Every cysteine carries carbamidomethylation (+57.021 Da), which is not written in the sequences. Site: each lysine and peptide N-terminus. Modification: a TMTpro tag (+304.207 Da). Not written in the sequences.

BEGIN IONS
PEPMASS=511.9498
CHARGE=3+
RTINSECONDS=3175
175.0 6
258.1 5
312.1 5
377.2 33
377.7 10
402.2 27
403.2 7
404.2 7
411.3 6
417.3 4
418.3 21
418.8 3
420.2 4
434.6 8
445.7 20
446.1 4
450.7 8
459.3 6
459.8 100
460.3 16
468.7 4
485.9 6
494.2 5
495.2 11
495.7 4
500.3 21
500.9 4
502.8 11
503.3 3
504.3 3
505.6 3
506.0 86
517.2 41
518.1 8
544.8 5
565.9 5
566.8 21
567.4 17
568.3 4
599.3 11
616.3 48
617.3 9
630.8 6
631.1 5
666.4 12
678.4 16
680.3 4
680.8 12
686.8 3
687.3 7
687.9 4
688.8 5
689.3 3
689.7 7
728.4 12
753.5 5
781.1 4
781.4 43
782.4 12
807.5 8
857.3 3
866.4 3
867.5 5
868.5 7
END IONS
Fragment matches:
175.0,y1 +R
402.2,y4 +GAV
517.2,y5 +D
616.3,y6 +V
377.2,y7(2+) +H
868.5,y8 +D
434.6,y8(2+)
565.9,y10(2+) +YV
567.4,b2 +VY
666.4,b3 +V
781.4,b4 +D
459.8,b5(2+) +H
566.8,b7(2+) +VD
680.8,b10(2+) +GAV
599.3,y6-NH3
450.7,b5-H2O(2+)
500.3,y5-NH3 or b6-H2O(2+)
506.0,p-H2O(3+)
403.2,y4 M+1
518.1,y5 M+1
568.3,b2 M+1
617.3,y6 M+1
782.4,b4 M+1
Candidates:
1. VYVDHVDGAVR: 99%
Formula: C62[13C]7H109N17[15N]2O20 | Calculated mass: 1532.8272 Da | Error: +0.3 ppm | Matched intensity: 67% | Bonds covered: 8 of 10 | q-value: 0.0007 | Stretches of unproven order: G8-V10

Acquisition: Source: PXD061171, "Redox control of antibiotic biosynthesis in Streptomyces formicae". The biological material was derived from Streptomyces formicae. Sample conditions: material: whole-cell biomass; medium: SFM agar; time: 5 days growth. The peptides come from proteins digested with trypsin. Spectra were acquired by CID fragmentation; the instrument was Orbitrap Eclipse. Fragment masses are of low resolution, good to about 0.5 m/z.